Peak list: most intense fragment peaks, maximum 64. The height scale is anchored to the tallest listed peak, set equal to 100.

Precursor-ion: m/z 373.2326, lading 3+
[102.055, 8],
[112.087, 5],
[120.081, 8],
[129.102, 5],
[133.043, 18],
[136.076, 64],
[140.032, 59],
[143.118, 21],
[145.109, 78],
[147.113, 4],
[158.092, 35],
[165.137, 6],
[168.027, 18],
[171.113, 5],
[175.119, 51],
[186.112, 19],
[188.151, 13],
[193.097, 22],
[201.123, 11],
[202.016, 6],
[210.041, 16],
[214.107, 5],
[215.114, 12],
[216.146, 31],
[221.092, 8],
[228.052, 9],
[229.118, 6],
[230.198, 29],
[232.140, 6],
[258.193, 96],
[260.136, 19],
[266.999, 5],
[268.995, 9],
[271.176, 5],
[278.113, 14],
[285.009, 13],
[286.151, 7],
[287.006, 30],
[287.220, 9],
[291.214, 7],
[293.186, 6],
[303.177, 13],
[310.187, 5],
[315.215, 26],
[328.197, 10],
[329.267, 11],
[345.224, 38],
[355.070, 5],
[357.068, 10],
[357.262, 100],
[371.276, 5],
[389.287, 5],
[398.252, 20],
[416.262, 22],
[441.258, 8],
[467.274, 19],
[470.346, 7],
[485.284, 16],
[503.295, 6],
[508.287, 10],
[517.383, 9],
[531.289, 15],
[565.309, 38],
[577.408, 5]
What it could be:
1) [iTRAQ4plex]-LVPVGYGIR - 0.99
Mods: an iTRAQ 4-plex tag on the N-terminus
Theoretical neutral mass: 1116.6777 Da
Error: -1.6 ppm
Cleavages seen: 6 of 8
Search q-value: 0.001
Peak labels: y1 at 175.119; y3 at 345.224; y4 at 508.287; y5 at 565.309; b1 at 258.193; b2 at 357.262; y1-NH3 at 158.092; y2-NH3 at 271.176; y3-NH3 at 328.197; a1 at 230.198; a2 at 329.267; internal-GI-CO at 143.118; internal-GI at 171.113; internal-GY-CO at 193.097; internal-GY at 221.092; internal-GYG at 278.113; R-NH3 immonium at 112.087; Y immonium at 136.076; whole tag at 145.109

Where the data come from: Sample source (organism): Mus musculus. Enzymatic digestion was performed using trypsin. The mass spectrometer was Q Exactive.